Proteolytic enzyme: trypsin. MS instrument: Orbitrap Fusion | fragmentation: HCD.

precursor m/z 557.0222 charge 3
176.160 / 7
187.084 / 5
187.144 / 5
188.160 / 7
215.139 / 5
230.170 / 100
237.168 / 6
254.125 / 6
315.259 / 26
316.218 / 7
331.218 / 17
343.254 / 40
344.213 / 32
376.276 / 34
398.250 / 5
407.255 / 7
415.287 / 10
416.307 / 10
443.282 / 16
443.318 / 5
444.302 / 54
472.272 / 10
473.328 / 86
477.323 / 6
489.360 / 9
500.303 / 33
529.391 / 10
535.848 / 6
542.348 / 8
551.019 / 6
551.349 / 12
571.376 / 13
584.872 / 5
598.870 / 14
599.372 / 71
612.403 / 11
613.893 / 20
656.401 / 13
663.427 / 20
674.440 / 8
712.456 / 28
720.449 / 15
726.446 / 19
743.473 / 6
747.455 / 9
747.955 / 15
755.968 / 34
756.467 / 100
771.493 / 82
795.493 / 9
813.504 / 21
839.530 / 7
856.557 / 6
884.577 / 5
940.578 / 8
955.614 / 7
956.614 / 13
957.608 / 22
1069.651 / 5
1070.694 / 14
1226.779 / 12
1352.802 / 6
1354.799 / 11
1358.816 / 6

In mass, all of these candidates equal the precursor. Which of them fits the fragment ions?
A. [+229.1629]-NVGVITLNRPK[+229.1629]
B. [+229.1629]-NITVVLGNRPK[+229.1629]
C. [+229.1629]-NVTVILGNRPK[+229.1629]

A fits best. Ion matches (b and y): 18 for A, 8 for B and 11 for C.

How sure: 99%
Peak annotations:
- 187.144: int IT-CO
- 215.139: int IT
- 230.170: whole tag
- 237.168: y2^2
- 316.218: a1
- 344.213: b1
- 376.276: y1
- 415.287: a2
- 443.282: b2
- 473.328: y2
- 500.303: b3
- 535.848: y7^2
- 551.019: prec-H2O^3
- 551.349: prec-NH3^3
- 571.376: a4
- 598.870: b9^2
- 599.372: b4
- 612.403: y3-NH3
- 613.893: y9^2
- 663.427: y10^2
- 712.456: b5
- 726.446: y4-NH3
- 743.473: y4
- 795.493: b6-H2O
- 813.504: b6
- 839.530: y5-NH3
- 856.557: y5
- 940.578: y6-NH3
- 957.608: y6
- 1070.694: y7
- 1226.779: y9